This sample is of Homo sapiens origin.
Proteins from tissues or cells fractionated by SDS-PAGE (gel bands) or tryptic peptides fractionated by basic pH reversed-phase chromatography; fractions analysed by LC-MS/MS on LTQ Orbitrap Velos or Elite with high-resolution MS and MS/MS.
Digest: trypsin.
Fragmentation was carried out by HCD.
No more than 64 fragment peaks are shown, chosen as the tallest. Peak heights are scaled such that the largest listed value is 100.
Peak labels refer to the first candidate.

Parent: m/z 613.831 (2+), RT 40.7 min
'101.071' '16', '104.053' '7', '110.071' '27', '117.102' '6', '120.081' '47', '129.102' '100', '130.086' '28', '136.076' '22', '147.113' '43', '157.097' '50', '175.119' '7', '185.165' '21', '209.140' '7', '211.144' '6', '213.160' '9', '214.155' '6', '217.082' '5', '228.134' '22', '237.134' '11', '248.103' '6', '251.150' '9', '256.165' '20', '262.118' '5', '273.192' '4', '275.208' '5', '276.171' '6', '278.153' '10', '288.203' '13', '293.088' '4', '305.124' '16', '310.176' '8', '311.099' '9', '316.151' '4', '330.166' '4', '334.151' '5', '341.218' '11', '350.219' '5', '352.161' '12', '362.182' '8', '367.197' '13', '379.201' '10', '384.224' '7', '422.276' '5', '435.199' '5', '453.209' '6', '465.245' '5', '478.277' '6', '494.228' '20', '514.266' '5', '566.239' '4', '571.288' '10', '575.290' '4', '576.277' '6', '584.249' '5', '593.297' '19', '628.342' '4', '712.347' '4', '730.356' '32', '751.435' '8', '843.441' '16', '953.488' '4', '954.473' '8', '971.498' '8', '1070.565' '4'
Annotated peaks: immonium Q 101.07 | immonium M 104.05 | immonium H 110.07 | a1 129.10 | y1-NH3 130.09 | y1 147.11 | b1 157.10 | HV-CO internal 209.14 | DT internal 217.08 | VQ internal 228.13 | HV internal 237.13 | IH internal 251.15 | b2 256.17 | y2 278.15 | VDT internal 316.15 | VQI internal 341.22 | IHV internal 350.22 | HVD internal 352.16 | b3-NH3 367.20 | y3 379.20 | b3 384.22 | HVDT internal 453.21 | IHVD internal 465.25 | VQIH internal 478.28 | y4 494.23 | y5-H2O 575.29 | y5 593.30 | y6-H2O 712.35 | y6 730.36 | y7 843.44 | y8-H2O 953.49 | y8-NH3 954.47 | y8 971.50 | y9 1070.57
Proposed peptides: {"[+43.0058]-LVQIHVDTMK": "near certain, 99%"}
PTMs: carbamylation on the N-terminus
Molecular formula: C53H91N15O16S
From protein: Deoxynucleoside triphosphate triphosphohydrolase SAMHD1 (SAMHD1, Q9Y3Z3)
Protein's organism: Homo sapiens
Neutral mass: 1225.647 Da
Residues the ladder does not order: none